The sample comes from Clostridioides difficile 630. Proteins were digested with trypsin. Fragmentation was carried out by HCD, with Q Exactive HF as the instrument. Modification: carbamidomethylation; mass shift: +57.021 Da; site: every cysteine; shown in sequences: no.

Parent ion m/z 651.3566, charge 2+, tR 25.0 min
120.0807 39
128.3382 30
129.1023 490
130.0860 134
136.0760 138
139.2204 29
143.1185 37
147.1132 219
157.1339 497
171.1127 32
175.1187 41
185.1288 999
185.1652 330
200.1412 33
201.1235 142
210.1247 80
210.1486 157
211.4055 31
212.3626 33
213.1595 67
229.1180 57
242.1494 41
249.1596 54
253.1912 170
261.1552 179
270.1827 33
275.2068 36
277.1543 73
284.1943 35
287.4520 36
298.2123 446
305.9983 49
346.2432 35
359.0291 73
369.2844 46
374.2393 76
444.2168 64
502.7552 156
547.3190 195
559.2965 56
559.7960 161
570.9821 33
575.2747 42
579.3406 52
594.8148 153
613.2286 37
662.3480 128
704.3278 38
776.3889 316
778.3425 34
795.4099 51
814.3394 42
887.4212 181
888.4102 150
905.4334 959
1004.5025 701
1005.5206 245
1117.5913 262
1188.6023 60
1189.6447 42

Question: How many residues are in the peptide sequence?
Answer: Peptide length = 12 residues.

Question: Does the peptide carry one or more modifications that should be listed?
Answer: No modification to report.

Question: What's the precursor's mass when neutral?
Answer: 1300.699 Da, the result of (m/z minus 1.00728) times 2.

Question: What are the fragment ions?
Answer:
| m/z | ion |
|---|---|
| 147.1132 | y1 +K |
| 275.2068 | y2 +K |
| 346.2432 | y3 +A |
| 547.3190 | y5 +SN |
| 662.3480 | y6 +D |
| 776.3889 | y7 +N |
| 905.4334 | y8 +E |
| 1004.5025 | y9 +V |
| 502.7552 | y9++ |
| 1117.5913 | y10 +L |
| 559.2965 | y10++ |
| 594.8148 | y11++ +A |
| 185.1288 | b2 +IA |
| 298.2123 | b3 +L |
| 129.1023 | y1-H2O |
| 130.0860 | y1-NH3 |
| 887.4212 | y8-H2O |
| 888.4102 | y8-NH3 |
| 444.2168 | y8-H2O++ |
| 157.1339 | a2 |
| 185.1652 | internal LV-CO |
| 200.1412 | internal AK |
| 201.1235 | internal VE-CO |
| 213.1595 | internal LV |
| 229.1180 | internal VE |

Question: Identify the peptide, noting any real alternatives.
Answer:
* IALVENDSNAKK [99%]

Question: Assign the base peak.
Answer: The identity of the m/z 185.1288 peak is b2: the first 2 residues (IA), charge 1+.

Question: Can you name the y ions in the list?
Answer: y1, y2, y3, y5, y6, y7, y8, y9, y10 and y11.

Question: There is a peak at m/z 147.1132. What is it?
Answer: Peak m/z 147.1132 -> y1: the last residue (K), charge 1+.